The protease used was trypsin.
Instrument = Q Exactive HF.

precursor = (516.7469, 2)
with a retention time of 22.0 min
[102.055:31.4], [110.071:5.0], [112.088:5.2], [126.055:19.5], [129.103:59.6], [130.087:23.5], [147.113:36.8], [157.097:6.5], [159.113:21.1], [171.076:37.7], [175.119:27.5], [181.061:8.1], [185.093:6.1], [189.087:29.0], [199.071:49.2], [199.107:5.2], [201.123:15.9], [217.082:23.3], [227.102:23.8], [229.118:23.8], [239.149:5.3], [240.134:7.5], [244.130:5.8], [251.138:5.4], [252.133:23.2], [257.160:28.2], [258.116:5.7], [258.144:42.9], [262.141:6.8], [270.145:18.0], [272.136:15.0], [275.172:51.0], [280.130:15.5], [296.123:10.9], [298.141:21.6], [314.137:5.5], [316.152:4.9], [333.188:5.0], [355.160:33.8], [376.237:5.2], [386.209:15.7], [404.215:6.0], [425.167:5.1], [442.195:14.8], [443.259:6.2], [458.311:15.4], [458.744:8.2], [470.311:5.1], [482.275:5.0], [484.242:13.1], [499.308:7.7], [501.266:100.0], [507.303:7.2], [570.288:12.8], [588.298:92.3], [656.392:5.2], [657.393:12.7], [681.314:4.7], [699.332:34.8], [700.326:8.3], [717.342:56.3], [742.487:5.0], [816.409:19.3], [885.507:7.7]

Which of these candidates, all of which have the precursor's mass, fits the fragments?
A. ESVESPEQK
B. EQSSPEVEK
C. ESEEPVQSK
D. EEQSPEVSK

A; ESVESPEQK.

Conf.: high, 99%
Peak assignments: 501.266 (y4); 588.298 (y5); 129.103 (y1-H2O); 717.342 (y6); 275.172 (y2); 199.071 (b2-H2O); 258.144 (y2-NH3); 147.113 (y1); 699.332 (y6-H2O); 355.160 (internal-PEQ); 102.055 (a1); 189.087 (a2); 257.160 (y2-H2O); 229.118 (internal-VE); 227.102 (internal-PE); 130.087 (y1-NH3); 217.082 (b2); 298.141 (b3-H2O); 816.409 (y7); 201.123 (internal-VE-CO); 442.195 (internal-SPEQ); 484.242 (y4-NH3); 570.288 (y5-H2O); 296.123 (internal-ESP-H2O); 157.097 (internal-SP-CO); 185.093 (internal-SP); 404.215 (y3); 314.137 (internal-ESP); 251.138 (y4++); 199.107 (internal-PE-CO); 316.152 (b3)